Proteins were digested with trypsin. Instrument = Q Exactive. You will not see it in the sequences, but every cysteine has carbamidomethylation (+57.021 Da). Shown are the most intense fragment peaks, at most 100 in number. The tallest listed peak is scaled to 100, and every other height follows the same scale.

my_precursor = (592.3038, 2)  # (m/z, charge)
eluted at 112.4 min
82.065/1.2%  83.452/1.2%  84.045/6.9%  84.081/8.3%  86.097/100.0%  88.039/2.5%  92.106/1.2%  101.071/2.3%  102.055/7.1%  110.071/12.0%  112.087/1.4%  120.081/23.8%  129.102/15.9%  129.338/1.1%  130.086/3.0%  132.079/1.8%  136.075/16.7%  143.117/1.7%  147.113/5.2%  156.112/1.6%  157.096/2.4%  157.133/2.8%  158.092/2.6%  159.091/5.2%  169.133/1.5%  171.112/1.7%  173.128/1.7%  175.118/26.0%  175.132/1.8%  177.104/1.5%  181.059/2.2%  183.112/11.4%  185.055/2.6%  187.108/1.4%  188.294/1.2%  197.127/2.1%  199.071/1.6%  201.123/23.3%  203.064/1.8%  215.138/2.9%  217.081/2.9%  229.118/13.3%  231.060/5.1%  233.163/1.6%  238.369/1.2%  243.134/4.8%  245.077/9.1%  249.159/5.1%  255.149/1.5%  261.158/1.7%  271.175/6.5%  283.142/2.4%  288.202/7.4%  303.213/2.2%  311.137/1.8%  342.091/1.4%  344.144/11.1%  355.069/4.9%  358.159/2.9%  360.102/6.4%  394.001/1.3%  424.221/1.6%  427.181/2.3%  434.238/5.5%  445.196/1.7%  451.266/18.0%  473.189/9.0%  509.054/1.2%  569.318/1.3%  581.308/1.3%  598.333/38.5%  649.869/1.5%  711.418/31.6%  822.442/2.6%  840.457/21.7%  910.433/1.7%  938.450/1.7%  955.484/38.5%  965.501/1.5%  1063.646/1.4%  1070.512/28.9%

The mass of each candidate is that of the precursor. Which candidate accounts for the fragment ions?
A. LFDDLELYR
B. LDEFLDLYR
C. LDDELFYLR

(C)
Totals of matched b and y ions: 4 for A, 6 for B and 11 for C.

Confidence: 99%
Peak identities: Imm-L/I 86.097; y7 955.484; y4 598.333; y5 711.418; y8 1070.512; y1 175.118; Imm-F 120.081; a2 201.123; y6 840.457; y3 451.266; Imm-Y 136.075; b2 229.118; b3 344.144; int(DE) 245.077; b4 473.189; y2 288.202; Imm-E 102.055; Imm-E-H2O 84.045; y2-NH3 271.175; int(DDE) 360.102; y3-NH3 434.238; int(DD) 231.060; int(EL) 243.134; int(DEL) 358.159; int(EL-CO) 215.138; int(DE-CO) 217.081; y1-NH3 158.092; y6-H2O 822.442; Imm-D 88.039; int(FY-CO) 283.142; int(FY) 311.137; int(DD-CO) 203.064; y7-NH3 938.450; int(LF) 261.158; int(LF-CO) 233.163; int(LFY) 424.221; Imm-R-NH3 112.087; int(DDE-H2O) 342.091; y4-NH3 581.308